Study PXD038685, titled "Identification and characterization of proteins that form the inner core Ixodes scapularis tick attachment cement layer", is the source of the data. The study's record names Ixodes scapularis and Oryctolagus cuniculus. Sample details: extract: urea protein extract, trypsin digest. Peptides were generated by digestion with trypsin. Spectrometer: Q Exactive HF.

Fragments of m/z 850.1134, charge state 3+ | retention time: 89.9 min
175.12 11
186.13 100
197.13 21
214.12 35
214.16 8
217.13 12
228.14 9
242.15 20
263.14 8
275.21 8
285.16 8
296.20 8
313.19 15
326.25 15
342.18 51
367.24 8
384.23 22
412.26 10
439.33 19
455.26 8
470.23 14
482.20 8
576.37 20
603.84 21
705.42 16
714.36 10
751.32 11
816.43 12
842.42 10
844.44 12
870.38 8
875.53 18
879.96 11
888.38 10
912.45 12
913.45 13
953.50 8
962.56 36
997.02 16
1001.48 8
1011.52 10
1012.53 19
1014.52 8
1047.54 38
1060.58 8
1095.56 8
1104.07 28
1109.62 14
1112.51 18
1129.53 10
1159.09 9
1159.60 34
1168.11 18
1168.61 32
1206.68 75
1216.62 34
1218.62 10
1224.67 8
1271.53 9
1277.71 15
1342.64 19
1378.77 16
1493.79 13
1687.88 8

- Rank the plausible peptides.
  1. NVQLTSFAGHDTAPFSGLETSLKK (confident)

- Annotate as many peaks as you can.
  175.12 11 n/a
186.13 100 a2
197.13 21 n/a
214.12 35 b2
214.16 8 int(QL-CO)
217.13 12 n/a
228.14 9 int(VQ)
242.15 20 int(QL)
263.14 8 n/a
275.21 8 y2
285.16 8 n/a
296.20 8 n/a
313.19 15 n/a
326.25 15 n/a
342.18 51 b3
367.24 8 n/a
384.23 22 n/a
412.26 10 n/a
439.33 19 n/a
455.26 8 b4
470.23 14 n/a
482.20 8 n/a
576.37 20 y5
603.84 21 y11^2+
705.42 16 y6
714.36 10 n/a
751.32 11 n/a
816.43 12 n/a
842.42 10 n/a
844.44 12 y16^2+
870.38 8 n/a
875.53 18 y8
879.96 11 y17^2+
888.38 10 n/a
912.45 12 n/a
913.45 13 b18-H2O^2+
953.50 8 y18^2+
962.56 36 y9
997.02 16 y19^2+
1001.48 8 n/a
1011.52 10 n/a
1012.53 19 n/a
1014.52 8 n/a
1047.54 38 y20^2+
1060.58 8 n/a
1095.56 8 y21-NH3^2+
1104.07 28 y21^2+
1109.62 14 y10
1112.51 18 n/a
1129.53 10 n/a
1159.09 9 y22-H2O^2+
1159.60 34 y22-NH3^2+
1168.11 18 y22^2+
1168.61 32 y22^2+ M+1
1206.68 75 y11
1216.62 34 n/a
1218.62 10 n/a
1224.67 8 n/a
1271.53 9 n/a
1277.71 15 y12
1342.64 19 b13
1378.77 16 y13
1493.79 13 y14
1687.88 8 y16

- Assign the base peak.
  What appears at m/z 186.13 is a2, namely the first 2 residues (NV), charge 1+, minus CO.

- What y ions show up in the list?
  y2, y5, y6, y8, y9, y10, y11, y12, y13, y14, y16, y17, y18, y19, y20, y21 and y22.

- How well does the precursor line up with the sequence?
  Error in ppm: +8.4 (calculated m/z 850.1062).

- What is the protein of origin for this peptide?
  Secreted protein, putative (IscW_ISCW015203, B7QNY5, Ixodes scapularis), residues 161 to 184.